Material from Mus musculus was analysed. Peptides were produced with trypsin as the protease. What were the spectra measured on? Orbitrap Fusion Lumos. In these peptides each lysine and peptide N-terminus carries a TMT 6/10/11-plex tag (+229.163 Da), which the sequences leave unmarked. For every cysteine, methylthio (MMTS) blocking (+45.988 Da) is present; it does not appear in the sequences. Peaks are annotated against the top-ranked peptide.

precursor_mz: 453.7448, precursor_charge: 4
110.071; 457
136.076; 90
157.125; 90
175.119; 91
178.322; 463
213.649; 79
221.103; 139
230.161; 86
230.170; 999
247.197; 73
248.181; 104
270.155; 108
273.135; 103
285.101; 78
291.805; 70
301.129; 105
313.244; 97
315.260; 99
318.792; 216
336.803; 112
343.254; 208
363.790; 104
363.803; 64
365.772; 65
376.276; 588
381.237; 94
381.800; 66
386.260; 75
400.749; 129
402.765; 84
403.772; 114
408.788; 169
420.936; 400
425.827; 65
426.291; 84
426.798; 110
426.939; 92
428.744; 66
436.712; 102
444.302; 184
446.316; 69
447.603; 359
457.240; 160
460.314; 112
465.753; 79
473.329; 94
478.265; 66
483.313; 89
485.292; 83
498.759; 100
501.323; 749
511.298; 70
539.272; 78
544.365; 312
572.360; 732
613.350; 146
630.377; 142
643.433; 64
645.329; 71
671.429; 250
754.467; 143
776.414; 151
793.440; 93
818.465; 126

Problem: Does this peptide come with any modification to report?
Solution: Yes, it carries oxidation on M6 and oxidation on M11.

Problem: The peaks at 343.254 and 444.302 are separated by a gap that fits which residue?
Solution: Difference 101.048, in line with threonine (T) (residue mass 101.048).

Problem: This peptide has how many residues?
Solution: The peptide is 12 residues long.

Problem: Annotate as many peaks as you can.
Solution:
110.071	imm H
136.076	imm Y
230.170	intact tag
315.260	a1
343.254	b1
376.276	y1
426.291	b2-H2O
444.302	b2
473.329	a3
478.265	b7 2+
483.313	b3-H2O
501.323	b3
544.365	a4
572.360	b4
630.377	y4-CH4SO
643.433	a5
645.329	b10 2+
671.429	b5
754.467	b6-CH4SO
793.440	y5-CH4SO
818.465	b6

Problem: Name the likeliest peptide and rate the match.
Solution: LTGAVM[Oxidation]HYGNM[Oxidation]K
Assignment confidence: 99%

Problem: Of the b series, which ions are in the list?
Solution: b1, b2, b3, b4, b5, b6, b7 and b10.

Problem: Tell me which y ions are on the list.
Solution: y1.